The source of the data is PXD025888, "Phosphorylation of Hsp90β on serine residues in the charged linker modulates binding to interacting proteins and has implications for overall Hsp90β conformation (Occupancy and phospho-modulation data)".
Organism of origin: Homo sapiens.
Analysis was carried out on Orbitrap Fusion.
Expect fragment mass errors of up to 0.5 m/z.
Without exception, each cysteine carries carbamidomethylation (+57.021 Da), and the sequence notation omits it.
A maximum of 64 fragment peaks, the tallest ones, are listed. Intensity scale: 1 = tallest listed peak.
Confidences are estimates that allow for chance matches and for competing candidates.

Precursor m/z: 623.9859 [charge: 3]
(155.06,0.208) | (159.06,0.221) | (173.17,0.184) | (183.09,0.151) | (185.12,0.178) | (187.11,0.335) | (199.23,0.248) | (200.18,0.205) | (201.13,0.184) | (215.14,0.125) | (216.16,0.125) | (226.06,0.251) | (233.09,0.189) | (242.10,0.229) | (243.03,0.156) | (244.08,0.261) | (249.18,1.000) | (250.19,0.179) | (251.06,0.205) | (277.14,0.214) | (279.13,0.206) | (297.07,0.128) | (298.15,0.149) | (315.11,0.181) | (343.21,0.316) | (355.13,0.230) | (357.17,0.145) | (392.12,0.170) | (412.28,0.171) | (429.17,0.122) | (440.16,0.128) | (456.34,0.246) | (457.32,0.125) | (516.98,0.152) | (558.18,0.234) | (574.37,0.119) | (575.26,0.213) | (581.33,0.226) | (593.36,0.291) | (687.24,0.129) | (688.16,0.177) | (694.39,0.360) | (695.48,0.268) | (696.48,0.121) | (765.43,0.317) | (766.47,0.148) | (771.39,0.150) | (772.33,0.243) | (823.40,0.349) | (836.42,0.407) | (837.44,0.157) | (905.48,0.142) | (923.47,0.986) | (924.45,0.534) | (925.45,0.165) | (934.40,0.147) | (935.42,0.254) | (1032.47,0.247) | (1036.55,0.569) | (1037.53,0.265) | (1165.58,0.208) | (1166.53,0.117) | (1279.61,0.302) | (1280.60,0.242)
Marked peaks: 155.06 = y1 +K[+8.0142], 242.10 = y2 +S, 343.21 = y3 +T, 456.34 = y4 +L, 593.36 = y5 +H, 694.39 = y6 +T, 765.43 = y7 +A, 836.42 = y8 +A, 923.47 = y9 +S, 1036.55 = y10 +L, 1165.58 = y11 +E, 1279.61 = y12 +N, 277.14 = b2 +IY, 392.12 = b3 +D, 905.48 = y9-H2O, 687.24 = b6-H2O, 249.18 = a2, 766.47 = y7 13C, 837.44 = y8 13C, 924.45 = y9 13C, 1037.53 = y10 13C, 1166.53 = y11 13C, 1280.60 = y12 13C
Likeliest peptide: IYDAQNELSAATHLTSK[+8.0142], probability 99%
Mods: a heavy SILAC label on K17
Monoisotopic mass: 1868.9360 Da
Backbone bonds with an ion: 14 of 16
Organism: Homo sapiens
Observed mass: 1868.936 Da